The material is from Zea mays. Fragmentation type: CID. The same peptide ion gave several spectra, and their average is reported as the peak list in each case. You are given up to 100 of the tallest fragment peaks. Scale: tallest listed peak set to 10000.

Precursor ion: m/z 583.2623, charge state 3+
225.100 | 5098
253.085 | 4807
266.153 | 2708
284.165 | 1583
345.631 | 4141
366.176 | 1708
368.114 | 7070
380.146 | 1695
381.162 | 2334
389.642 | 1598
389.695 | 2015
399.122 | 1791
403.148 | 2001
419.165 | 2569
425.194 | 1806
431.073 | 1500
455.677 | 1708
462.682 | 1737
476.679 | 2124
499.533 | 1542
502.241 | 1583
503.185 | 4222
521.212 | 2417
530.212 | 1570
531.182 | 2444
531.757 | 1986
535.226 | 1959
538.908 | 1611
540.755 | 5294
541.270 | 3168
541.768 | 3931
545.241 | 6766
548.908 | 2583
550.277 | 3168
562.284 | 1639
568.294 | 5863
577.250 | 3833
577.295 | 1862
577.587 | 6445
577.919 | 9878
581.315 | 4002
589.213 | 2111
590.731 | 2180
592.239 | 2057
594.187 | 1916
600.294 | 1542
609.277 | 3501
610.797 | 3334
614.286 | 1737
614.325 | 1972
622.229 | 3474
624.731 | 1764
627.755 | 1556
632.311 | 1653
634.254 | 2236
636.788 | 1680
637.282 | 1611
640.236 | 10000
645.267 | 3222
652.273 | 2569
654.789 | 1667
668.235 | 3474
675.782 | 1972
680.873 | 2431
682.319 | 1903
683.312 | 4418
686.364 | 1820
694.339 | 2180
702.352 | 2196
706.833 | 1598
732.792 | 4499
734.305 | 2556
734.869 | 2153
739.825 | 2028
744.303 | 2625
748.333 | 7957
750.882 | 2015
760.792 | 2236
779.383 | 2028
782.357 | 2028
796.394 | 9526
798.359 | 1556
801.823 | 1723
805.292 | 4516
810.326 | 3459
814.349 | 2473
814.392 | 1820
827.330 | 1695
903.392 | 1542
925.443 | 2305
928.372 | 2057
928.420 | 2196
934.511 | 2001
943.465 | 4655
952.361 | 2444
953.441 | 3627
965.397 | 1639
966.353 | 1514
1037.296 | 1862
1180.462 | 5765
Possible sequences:
1) DHDYHHFLDHFHK 99%
Modified residues: none; Chemical formula: C81H102N24O21; Calculated monoisotopic mass: 1746.7651 Da; Bond coverage: 9 of 12
Peaks accounted for:
| m/z | ion |
|---|---|
| 225.100 | a2 |
| 253.085 | b2 |
| 266.153 | y2-H2O |
| 284.165 | y2 |
| 366.176 | LDH internal |
| 368.114 | b3 |
| 389.695 | y6-H2O++ |
| 403.148 | b6++ |
| 476.679 | b7++ |
| 503.185 | a4 |
| 531.182 | b4 |
| 531.757 | y8-H2O++ |
| 540.755 | y8++ |
| 550.277 | y4-H2O |
| 568.294 | y4 |
| 577.250 | p-H2O+++ |
| 577.587 | p-NH3+++ |
| 577.919 | p-NH3+++ iso1 |
| 590.731 | b9++ |
| 600.294 | y9-H2O++ |
| 609.277 | y9++ |
| 640.236 | a5 |
| 668.235 | b5 |
| 682.319 | y10-NH3++ |
| 683.312 | y5 |
| 732.792 | b11++ |
| 739.825 | y11-NH3++ |
| 748.333 | y11++ |
| 779.383 | y6-NH3 |
| 796.394 | y6 |
| 805.292 | b6 |
| 925.443 | y7-H2O |
| 943.465 | y7 |
| 952.361 | b7 |
| 1180.462 | b9 |